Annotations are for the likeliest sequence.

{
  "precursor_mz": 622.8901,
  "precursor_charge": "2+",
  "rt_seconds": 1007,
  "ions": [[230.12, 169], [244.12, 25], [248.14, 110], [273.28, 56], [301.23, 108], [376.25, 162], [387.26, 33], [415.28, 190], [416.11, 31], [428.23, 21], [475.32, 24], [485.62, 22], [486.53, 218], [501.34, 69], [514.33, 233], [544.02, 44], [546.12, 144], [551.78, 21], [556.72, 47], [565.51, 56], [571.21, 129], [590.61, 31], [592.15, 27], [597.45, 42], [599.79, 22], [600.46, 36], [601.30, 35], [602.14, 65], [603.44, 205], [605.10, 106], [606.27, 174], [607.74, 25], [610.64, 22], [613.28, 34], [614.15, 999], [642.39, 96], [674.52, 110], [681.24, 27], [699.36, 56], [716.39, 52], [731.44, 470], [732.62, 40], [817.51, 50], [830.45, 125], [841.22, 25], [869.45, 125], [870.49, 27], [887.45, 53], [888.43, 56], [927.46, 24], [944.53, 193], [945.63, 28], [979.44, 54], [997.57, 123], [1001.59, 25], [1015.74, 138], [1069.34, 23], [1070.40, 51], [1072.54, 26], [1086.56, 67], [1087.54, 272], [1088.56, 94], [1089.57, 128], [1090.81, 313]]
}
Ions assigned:
376.25	y_1
603.44	y_3
674.52	y_4
731.44	y_5
830.45	y_6
944.53	y_7
301.23	b_1
415.28	b_2
514.33	b_3
571.21	b_4
642.39	b_5
699.36	b_6
869.45	b_7
927.46	y_7-NH3
273.28	a_1
387.26	a_2
614.15	p-H2O^2+
416.11	b_2 isotope
732.62	y_5 isotope
870.49	b_7 isotope
945.63	y_7 isotope
Call: (tmt)-ANVGAGK(ac)K(tmt), firm, 99%
Mods: a TMT 6/10/11-plex tag on the N-terminus, acetylation on K7 and a TMT 6/10/11-plex tag on K8 | Calculated mass: 1243.7654 Da | Precursor mass error: +0.2 ppm | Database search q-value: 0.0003 | Species: Homo sapiens | Precursor neutral mass: 1243.766 Da | Residues the ladder does not order: none

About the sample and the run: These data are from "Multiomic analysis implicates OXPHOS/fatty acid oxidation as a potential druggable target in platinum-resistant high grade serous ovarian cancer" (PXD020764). Sample: Homo sapiens. Experimental condition: material: cells; health: high grade serous ovarian cancer; extract: acetyl-lysine peptide enrichment (acetylome); multiplexed conditions: cell line pairs (platinum-sensitive and resistant), carboplatin 8 h, 24 h or vehicle, plus bridge channel. Proteolysis was carried out with trypsin. Tandem mass spectra were obtained on Orbitrap Fusion by means of CID fragmentation. Fragment masses are of low resolution, good to about 0.5 m/z.